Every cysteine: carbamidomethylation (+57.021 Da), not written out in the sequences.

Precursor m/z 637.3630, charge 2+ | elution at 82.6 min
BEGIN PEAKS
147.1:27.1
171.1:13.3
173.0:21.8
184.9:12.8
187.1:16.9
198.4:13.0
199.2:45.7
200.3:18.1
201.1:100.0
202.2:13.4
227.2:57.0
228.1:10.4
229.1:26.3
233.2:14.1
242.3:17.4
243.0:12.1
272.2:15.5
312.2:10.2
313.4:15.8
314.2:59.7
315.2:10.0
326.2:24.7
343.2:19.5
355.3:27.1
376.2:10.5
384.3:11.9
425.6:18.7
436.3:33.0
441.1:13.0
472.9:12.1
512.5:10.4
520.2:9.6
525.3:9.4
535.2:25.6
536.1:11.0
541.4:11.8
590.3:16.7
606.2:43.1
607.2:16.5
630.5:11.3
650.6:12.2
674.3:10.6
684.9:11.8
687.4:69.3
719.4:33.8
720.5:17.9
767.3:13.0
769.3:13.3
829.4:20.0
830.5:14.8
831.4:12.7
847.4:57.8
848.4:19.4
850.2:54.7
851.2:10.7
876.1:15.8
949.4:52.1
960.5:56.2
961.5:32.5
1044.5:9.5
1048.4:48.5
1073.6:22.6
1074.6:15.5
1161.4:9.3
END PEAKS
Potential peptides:
- AEILQLAVSAMK	almost certain, 99%
Mods: none
Chemical formula: C56H100N14O17S
Monoisotopic mass: 1272.7112 Da
Precursor error: +0.2 ppm
Taxon: Filifactor alocis
Measured neutral mass: 1272.711 Da
Order taken from the database: A1-E2, S9-M11
Fragment ions: y1 = 147.1, a2 = 173.0, b2 = 201.1, b3 = 314.2, y4 = 436.3, y5 = 535.2, y5 iso1 = 536.1, y6 = 606.2, y6 iso1 = 607.2, y7 = 719.4, y7 iso1 = 720.5, y8 = 847.4, y8 iso1 = 848.4, y9 = 960.5, y9 iso1 = 961.5, y10 = 1073.6, y10 iso1 = 1074.6

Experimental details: The sample was prepared from Filifactor alocis. Conditions of this sample: material: cells; medium: fastidious anaerobe agar; time: 3 days; extract: tryptic digest (PreOmics iST). Proteins were digested with trypsin. The spectra come from Orbitrap Fusion, and fragmentation was by HCD. MS2 resolution: low (0.5 m/z tolerance).